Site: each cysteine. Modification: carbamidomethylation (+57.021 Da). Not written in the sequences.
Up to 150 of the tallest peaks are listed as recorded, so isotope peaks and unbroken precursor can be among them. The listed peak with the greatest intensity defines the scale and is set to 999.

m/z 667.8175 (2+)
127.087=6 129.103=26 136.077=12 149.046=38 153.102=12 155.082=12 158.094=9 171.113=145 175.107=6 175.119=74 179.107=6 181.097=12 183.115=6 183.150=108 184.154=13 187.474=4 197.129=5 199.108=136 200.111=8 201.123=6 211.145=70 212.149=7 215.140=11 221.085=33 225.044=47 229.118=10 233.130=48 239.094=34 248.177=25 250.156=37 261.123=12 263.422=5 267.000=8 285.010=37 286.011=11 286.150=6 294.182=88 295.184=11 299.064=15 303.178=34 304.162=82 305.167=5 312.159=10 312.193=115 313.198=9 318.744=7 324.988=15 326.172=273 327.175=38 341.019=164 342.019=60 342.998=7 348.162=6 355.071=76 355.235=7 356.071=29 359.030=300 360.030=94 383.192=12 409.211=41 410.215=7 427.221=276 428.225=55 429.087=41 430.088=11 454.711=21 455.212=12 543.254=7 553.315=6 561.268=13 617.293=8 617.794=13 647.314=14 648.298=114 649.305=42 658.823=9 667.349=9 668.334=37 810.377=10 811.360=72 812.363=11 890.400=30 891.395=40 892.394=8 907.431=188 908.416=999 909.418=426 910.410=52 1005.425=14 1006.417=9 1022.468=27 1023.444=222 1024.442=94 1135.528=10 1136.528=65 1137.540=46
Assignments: 175.12 (y1), 304.16 (y2), 561.27 (y4), 648.30 (y5), 811.36 (y6), 908.42 (y7), 454.71 (y7^2), 1023.44 (y8), 1136.53 (y9), 617.29 (y10^2), 199.11 (b2), 312.19 (b3), 427.22 (b4), 158.09 (y1-NH3), 286.15 (y2-H2O), 543.25 (y4-H2O), 890.40 (y7-H2O), 891.40 (y7-NH3), 1005.43 (y8-H2O), 181.10 (b2-H2O), 294.18 (b3-H2O), 409.21 (b4-H2O), 171.11 (a2), 183.15 (int. PL-CO), 201.12 (int. LD-CO), 211.15 (int. PL), 229.12 (int. LD), 233.13 (int. PY-CO), 261.12 (int. PY), 326.17 (int. PLD), 136.08 (imm Y), 184.15 (int. PL-CO iso1), 200.11 (b2 iso1), 212.15 (int. PL iso1), 295.18 (b3-H2O iso1), 305.17 (y2 iso1), 313.20 (b3 iso1), 327.18 (int. PLD iso1), 410.22 (b4-H2O iso1), 428.23 (b4 iso1), 455.21 (y7^2 iso1), 649.31 (y5 iso1), 812.36 (y6 iso1), 892.39 (y7-NH3 iso1), 909.42 (y7 iso1), 1024.44 (y8 iso1), 1137.54 (y9 iso1)
Rank 1: TPLDPYSQEQ[Deamidated]R (possible, 60%) / TPLDPYSQ[Deamidated]EQR (possible, 40%)
Same sequence; the site is what is uncertain.
Protein match: Engulfment and cell motility protein 3 (ELMO3, Q96BJ8)
Location: 299-309
Taxon: Homo sapiens

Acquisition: Sample organism: Homo sapiens. Proteins were cut into peptides with trypsin. Fragmentation was carried out by HCD.